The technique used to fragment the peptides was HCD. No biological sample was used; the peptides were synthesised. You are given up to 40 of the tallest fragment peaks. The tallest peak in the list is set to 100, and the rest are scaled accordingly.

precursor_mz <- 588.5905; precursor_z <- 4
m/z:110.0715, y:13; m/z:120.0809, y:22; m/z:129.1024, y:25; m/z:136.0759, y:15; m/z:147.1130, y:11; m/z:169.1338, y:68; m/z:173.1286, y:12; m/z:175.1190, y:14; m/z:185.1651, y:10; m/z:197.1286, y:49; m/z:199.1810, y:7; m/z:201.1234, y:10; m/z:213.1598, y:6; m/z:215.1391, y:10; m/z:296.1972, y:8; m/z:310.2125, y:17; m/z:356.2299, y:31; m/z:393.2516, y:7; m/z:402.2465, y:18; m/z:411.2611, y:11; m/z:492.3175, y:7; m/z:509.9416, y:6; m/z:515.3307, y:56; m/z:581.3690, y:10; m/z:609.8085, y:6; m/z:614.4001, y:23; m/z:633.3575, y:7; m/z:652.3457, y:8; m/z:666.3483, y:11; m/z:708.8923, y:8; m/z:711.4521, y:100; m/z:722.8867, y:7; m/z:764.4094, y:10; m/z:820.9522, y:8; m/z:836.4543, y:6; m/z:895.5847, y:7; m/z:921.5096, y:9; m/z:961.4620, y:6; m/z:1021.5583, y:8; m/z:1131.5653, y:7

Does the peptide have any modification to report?
Modifications to report: none.

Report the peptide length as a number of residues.
The peptide is 21 residues long.

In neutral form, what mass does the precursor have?
Applying (m/z − 1.00728) × 4 yields 2350.333 Da.

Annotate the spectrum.
110.0715: Imm-H
169.1338: a2
173.1286: int(TV-CO)
175.1190: y1
185.1651: int(VI-CO)
197.1286: b2
201.1234: int(TV)
213.1598: int(VI)
215.1391: int(IT)
310.2125: b3
356.2299: y6++
393.2516: b4-H2O
402.2465: y3
411.2611: b4
492.3175: b5-H2O
509.9416: b14+++
515.3307: y4
581.3690: b6
614.4001: y5
711.4521: y6
764.4094: b14++
820.9522: b15++
836.4543: y14++
921.5096: y16++

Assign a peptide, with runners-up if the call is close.
PVITVAVMNKHHEAIPVLVQR (prob. 99%)

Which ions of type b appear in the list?
b2, b3, b4, b6, b14 and b15.

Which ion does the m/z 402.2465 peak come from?
Identity of m/z 402.2465: y3 - the last 3 residues (VQR), charge 1+.